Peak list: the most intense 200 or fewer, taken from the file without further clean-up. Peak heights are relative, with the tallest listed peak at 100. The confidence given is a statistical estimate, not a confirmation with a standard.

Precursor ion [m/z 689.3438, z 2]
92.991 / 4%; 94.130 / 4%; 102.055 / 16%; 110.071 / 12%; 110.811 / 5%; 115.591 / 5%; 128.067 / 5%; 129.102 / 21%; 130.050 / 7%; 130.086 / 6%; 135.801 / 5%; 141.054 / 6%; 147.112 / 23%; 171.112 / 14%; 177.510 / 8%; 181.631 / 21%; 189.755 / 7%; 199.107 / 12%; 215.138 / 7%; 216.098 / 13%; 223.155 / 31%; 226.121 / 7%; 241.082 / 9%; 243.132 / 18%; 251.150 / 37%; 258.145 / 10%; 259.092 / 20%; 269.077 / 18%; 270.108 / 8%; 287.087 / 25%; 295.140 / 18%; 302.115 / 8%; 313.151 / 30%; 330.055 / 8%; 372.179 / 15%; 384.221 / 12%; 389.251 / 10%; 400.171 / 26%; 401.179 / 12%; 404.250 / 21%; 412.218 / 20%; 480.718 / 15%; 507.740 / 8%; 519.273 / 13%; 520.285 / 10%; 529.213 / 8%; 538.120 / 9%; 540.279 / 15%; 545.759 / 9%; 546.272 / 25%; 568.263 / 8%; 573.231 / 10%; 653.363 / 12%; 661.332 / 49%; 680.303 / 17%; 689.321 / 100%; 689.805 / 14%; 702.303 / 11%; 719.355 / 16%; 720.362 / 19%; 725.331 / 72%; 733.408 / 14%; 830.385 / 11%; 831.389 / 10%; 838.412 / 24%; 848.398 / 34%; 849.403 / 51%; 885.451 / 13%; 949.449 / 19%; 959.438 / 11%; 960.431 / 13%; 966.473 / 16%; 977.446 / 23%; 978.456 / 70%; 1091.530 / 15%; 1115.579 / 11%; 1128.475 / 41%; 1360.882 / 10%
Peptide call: PTNVQLPGM(ox)YNK - 0.99
PTMs: oxidation on M9
Formula: C60H96N16O19S
Mass error: -2.0 ppm
Intensity explained: 27%
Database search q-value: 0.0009
Neutral mass: 1376.673 Da
Termini: one end was not made by the enzyme
Peaks accounted for: 147.112 y1+ | 725.331 y6+ | 838.412 y7+ | 966.473 y8+ | 199.107 b2+ | 313.151 b3+ | 412.218 b4+ | 540.279 b5+ | 653.363 b6+ | 129.102 y1-H2O+ | 130.086 y1-NH3+ | 661.332 y6-CH4SO+ | 949.449 y8-NH3+ | 1115.579 y10-CH4SO+ | 295.140 b3-H2O+ | 171.112 a2+ | 302.115 internal PGM(ox)

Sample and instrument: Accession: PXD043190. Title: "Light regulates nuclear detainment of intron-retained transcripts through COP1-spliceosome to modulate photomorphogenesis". The biological source of the sample is Arabidopsis thaliana. Recorded for this sample: genotype: DCS2 overexpression (YFP tag); treatment: immunoprecipitation bait DCS2 (YFP tag). Digestion enzyme: trypsin. Mass spectrometer Orbitrap Fusion, fragmentation HCD.